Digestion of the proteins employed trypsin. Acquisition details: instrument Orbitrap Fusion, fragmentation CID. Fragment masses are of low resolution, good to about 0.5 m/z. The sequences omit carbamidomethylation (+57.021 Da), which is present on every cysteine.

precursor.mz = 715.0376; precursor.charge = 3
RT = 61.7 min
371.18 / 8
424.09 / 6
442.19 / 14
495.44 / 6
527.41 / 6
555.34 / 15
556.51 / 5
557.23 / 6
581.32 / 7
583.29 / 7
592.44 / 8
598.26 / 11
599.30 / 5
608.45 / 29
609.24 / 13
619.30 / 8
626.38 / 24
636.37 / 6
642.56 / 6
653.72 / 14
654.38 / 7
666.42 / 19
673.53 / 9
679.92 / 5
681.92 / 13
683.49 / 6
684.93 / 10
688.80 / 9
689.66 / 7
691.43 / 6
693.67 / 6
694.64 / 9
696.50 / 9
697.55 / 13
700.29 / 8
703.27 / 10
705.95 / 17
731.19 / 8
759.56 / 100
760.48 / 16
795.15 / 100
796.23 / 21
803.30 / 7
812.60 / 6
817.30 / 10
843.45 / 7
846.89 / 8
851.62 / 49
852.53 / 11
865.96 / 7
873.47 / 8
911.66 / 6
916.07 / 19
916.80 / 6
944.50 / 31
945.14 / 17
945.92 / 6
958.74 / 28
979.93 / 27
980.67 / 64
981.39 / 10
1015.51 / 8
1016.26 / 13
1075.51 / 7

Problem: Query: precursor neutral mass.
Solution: 2142.091 Da, the result of (m/z minus 1.00728) times 3.

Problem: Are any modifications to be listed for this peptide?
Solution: Negative.

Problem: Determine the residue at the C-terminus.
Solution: K, that is, lysine.

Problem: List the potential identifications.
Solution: LAAGELAGEVQDDALATYAHK (99%)

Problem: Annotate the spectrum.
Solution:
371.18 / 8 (?)
424.09 / 6 (?)
442.19 / 14 (b5)
495.44 / 6 (?)
527.41 / 6 (?)
555.34 / 15 (b6)
556.51 / 5 (b6 iso1)
557.23 / 6 (?)
581.32 / 7 (?)
583.29 / 7 (?)
592.44 / 8 (?)
598.26 / 11 (?)
599.30 / 5 (?)
608.45 / 29 (?)
609.24 / 13 (?)
619.30 / 8 (y5)
626.38 / 24 (b7)
636.37 / 6 (?)
642.56 / 6 (?)
653.72 / 14 (?)
654.38 / 7 (?)
666.42 / 19 (y12(2+))
673.53 / 9 (?)
679.92 / 5 (?)
681.92 / 13 (?)
683.49 / 6 (b8)
684.93 / 10 (?)
688.80 / 9 (?)
689.66 / 7 (?)
691.43 / 6 (?)
693.67 / 6 (?)
694.64 / 9 (?)
696.50 / 9 (?)
697.55 / 13 (?)
700.29 / 8 (?)
703.27 / 10 (?)
705.95 / 17 (?)
731.19 / 8 (?)
759.56 / 100 (y14(2+))
760.48 / 16 (?)
795.15 / 100 (y15(2+))
796.23 / 21 (?)
803.30 / 7 (?)
812.60 / 6 (b9)
817.30 / 10 (?)
843.45 / 7 (?)
846.89 / 8 (?)
851.62 / 49 (y16(2+))
852.53 / 11 (?)
865.96 / 7 (?)
873.47 / 8 (?)
911.66 / 6 (b10)
916.07 / 19 (y17(2+))
916.80 / 6 (?)
944.50 / 31 (y18(2+))
945.14 / 17 (?)
945.92 / 6 (?)
958.74 / 28 (?)
979.93 / 27 (y19(2+))
980.67 / 64 (?)
981.39 / 10 (?)
1015.51 / 8 (y20(2+))
1016.26 / 13 (?)
1075.51 / 7 (?)

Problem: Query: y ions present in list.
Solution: y5, y12, y14, y15, y16, y17, y18, y19 and y20.